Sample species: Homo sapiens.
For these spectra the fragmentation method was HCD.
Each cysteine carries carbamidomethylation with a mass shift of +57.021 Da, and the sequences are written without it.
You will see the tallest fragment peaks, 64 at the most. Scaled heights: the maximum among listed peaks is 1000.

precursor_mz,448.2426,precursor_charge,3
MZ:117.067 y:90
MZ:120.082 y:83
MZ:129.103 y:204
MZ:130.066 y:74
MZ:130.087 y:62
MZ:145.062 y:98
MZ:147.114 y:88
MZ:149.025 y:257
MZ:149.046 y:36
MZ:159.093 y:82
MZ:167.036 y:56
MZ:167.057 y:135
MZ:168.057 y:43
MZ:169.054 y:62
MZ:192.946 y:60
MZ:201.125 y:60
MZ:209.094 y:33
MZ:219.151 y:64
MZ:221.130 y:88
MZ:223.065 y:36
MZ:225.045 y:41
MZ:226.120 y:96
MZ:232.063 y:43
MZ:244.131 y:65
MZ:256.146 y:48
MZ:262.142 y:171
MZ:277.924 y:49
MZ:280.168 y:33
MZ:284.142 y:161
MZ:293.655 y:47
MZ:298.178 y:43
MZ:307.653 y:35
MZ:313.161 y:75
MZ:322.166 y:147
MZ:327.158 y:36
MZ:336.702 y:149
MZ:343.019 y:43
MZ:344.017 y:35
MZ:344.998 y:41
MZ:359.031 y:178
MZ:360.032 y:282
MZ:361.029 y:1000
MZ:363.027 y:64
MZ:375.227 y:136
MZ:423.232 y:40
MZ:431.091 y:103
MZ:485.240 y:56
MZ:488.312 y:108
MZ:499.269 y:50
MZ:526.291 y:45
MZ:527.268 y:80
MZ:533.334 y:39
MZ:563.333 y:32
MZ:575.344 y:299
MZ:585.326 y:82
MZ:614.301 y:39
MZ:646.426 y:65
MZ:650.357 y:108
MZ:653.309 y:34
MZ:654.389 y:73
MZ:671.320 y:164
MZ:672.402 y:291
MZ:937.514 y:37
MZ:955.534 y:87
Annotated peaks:
147.114,y_1
262.142,y_2
375.227,y_3
488.312,y_4
575.344,y_5
672.402,y_6
336.702,y_6(2+)
955.534,y_8
145.062,b_2
485.240,b_5
671.320,b_6
129.103,y_1-H2O
130.087,y_1-NH3
244.131,y_2-H2O
654.389,y_6-H2O
937.514,y_8-H2O
653.309,b_6-H2O
327.158,b_6-H2O(2+)
117.067,a_2
280.168,internal PSL-H2O
298.178,internal PSL
526.291,internal PSLLD
527.268,internal DKPW
159.093,imm. W
Likeliest peptide: GSDKPWPSLLDK [99%]
Elemental formula: C61H95N15O19; Theoretical neutral mass: 1341.6929 Da; Error: +9.7 ppm; Share of listed intensity explained: 39%; From protein: NF-kappa-B-activating protein (NKAP, Q8N5F7); Observed mass: 1341.706 Da